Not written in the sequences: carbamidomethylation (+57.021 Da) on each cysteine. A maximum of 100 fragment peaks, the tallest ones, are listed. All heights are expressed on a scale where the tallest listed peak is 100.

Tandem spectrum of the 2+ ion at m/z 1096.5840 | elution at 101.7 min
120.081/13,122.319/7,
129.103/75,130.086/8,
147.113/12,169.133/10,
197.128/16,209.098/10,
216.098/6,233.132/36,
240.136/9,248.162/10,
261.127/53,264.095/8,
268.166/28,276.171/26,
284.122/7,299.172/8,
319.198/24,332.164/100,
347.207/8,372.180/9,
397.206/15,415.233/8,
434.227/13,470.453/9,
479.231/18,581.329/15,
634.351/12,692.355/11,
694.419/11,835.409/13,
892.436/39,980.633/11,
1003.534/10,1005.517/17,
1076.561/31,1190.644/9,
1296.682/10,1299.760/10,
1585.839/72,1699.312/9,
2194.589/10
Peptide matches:
1. M(+15.99)IAFKPDALIALGGGSSIDATK (prob. 0.99)
Modifications: oxidation on M1; Formula: C97H162N24O31S; Theoretical neutral mass: 2191.1559 Da; Error: -1.1 ppm; Matched intensity: 82%; Bond coverage: 14 of 21; Order not fixed by the main ion series: M1-I2, P6-L9, G14-S16, S17-I18
Fragment annotation:
332.164 → b3
129.103 → y1-18
1585.839 → y17
261.127 → b2
892.436 → y10
233.132 → a2
1076.561 → y12
268.166 → b3-64
276.171 → int FK
319.198 → y3
479.231 → b4
1005.517 → y11
197.128 → b2-64
397.206 → int PDAL
581.329 → int PDALIA
835.409 → y9
434.227 → y4
120.081 → Imm-F
147.113 → y1
634.351 → y6
248.162 → y2
1003.534 → b9
299.172 → int ALGG
347.207 → int AFK
415.233 → b4-64
130.086 → y1-17
284.122 → int PDA

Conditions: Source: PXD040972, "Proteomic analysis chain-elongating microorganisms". The sample: organism: Clostridium kluyveri-dominated enrichment culture; material: cell pellet; medium: mineral medium. Cleavage enzyme: trypsin. MS/MS on Q Exactive, fragmentation by HCD.